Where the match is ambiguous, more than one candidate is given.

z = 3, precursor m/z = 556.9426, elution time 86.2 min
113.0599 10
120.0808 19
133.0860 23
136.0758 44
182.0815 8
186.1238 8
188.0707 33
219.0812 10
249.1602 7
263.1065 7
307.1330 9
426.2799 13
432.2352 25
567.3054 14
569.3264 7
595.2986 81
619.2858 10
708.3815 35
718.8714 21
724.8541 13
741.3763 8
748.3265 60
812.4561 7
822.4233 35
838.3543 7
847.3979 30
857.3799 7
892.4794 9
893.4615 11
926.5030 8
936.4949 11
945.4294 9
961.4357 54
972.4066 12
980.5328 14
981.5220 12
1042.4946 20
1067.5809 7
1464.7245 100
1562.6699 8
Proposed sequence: RQFYINVEREEW
Probability: 0.99
Mods: none
Molecular formula: C76H109N21O22
Precursor mass error: +0.2 ppm
Matched intensity: 61%
Bonds covered: 7 of 11
From protein: Eukaryotic initiation factor 4A-I (EIF4A1, P60842)
Position in protein: 247-258
Organism: Homo sapiens
Matched peaks:
120.0808,Imm-F
136.0758,Imm-Y
432.2352,b3
567.3054,a4
595.2986,b4
619.2858,y4
708.3815,b5
748.3265,y5
822.4233,b6
847.3979,y6
961.4357,y7
1464.7245,b11

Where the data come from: The sample comes from Homo sapiens. Keep in mind that nobody digested this sample with a protease before measuring it. Spectrometer: Orbitrap Ascend.